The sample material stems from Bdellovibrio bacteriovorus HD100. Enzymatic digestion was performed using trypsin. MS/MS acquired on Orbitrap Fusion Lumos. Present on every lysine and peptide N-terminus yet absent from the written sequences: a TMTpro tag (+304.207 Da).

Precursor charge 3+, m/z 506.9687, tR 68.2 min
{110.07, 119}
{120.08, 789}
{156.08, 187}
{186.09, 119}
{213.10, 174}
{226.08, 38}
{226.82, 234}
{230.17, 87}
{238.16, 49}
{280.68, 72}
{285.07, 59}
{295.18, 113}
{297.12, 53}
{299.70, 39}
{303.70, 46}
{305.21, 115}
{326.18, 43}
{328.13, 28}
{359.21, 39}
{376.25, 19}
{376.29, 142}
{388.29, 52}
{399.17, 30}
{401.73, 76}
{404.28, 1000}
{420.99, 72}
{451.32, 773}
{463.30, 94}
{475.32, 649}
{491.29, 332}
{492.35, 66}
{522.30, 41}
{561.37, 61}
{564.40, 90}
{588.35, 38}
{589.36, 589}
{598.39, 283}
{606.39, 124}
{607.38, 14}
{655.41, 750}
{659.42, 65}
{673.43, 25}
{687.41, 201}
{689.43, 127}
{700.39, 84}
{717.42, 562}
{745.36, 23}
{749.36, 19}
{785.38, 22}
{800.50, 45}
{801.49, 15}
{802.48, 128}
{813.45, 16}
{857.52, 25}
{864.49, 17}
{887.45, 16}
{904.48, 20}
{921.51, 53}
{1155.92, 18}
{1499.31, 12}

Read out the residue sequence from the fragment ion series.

Neutral mass 1517.884 Da (precursor m/z 506.9687, 3+).

y fragments, read from the C-terminus, starting with one water and one proton (19.018):
y1 451.32: +432.30 = K(+304.21)
y2 598.39: +147.07 = F
y3 655.41: +57.02 = G
y4 802.48: +147.07 = F
MH+ minus the last y ion: 716.41 = an unread stretch

b series, reading in from the N-terminus, initial value a proton (1.007):
b1 404.28: +403.27 = V with the terminal +304.21
b2 475.32: +71.04 = A
b3 589.36: +114.04 = N
b4 717.42: +128.06 = Q
b5 864.49: +147.07 = F
b6 921.51: +57.02 = G
Interval from the last b ion to the full peptide (MH+ less H2O): 579.37 = perhaps F + K(+304.21) (order unknown)

This spectrum was matched to VANQFGFK, which has a computed mass of 1517.885 Da.

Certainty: very high
Peaks accounted for: 120.08 [imm F], 186.09 [internal AN], 299.70 [y2++], 305.21 [intact tag], 376.29 [a1], 404.28 [b1], 451.32 [y1], 475.32 [b2], 561.37 [a3], 589.36 [b3], 598.39 [y2], 655.41 [y3], 689.43 [a4], 700.39 [b4-NH3], 717.42 [b4], 802.48 [y4], 864.49 [b5], 904.48 [b6-NH3], 921.51 [b6]